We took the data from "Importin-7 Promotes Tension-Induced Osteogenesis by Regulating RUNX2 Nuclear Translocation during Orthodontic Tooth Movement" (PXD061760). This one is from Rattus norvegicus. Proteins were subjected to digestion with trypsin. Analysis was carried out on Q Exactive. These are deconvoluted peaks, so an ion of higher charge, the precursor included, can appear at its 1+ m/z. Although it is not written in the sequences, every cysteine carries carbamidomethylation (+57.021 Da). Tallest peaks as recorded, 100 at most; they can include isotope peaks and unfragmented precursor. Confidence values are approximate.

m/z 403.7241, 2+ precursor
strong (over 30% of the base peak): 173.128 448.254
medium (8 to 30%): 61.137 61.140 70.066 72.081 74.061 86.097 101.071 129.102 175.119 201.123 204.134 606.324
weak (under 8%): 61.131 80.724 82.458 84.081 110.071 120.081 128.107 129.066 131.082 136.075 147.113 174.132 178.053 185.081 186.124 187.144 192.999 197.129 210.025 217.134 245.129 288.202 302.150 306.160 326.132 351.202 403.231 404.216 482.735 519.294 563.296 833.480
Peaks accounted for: P immonium (70.066), V immonium (72.081), a1 (74.061), K-17 immonium (84.081), F immonium (120.081), y1-18 (129.102), y1 (147.113), a2 (173.128), a2 iso1 (174.132), y2-18 (186.124), b2 (201.123), y2 (204.134), int(PF-28) (217.134), int(PF) (245.129), int(PFG) (302.150), y3 (351.202), y4 (448.254), y5 (519.294), y6 (606.324)
Assignment: TVSAPFGK, probability 0.99
Mods: none
Neutral mass: 805.434 Da
Order not shown by the fragments: T1-V2